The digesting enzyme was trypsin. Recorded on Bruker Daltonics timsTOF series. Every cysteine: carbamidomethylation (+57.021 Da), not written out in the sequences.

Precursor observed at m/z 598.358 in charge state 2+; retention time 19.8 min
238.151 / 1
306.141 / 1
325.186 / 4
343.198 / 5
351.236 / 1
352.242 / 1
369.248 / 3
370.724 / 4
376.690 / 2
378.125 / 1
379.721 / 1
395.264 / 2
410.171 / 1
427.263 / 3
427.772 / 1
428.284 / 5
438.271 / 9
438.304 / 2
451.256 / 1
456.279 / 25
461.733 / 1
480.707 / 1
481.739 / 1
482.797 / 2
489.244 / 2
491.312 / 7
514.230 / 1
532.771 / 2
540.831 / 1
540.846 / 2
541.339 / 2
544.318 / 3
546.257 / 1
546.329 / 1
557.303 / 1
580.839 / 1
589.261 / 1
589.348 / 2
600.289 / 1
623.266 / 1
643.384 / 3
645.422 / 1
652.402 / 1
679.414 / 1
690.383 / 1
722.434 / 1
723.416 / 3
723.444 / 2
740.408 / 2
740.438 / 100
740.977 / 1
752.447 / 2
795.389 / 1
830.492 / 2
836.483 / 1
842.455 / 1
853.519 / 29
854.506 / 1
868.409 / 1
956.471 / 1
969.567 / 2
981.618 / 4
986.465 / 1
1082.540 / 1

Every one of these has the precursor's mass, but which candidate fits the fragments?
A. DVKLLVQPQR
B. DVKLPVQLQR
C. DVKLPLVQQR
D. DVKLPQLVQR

Best fit: B
The b and y ions that match come to 9 for A, 12 for B, 10 for C and 10 for D.

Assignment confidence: 99%
Marked peaks: 740.438 y6; 853.519 y7; 456.279 b4; 438.271 b4-H2O; 491.312 y8²⁺; 428.284 a4; 343.198 b3; 325.186 b3-H2O; 981.618 y8; 370.724 y6²⁺; 643.384 y5; 544.318 y4; 427.263 y7²⁺; 723.416 y6-NH3; 540.846 y9²⁺; 438.304 internal VKLP; 589.348 p-H2O²⁺; 482.797 y8-NH3²⁺; 836.483 y7-NH3; 652.402 b6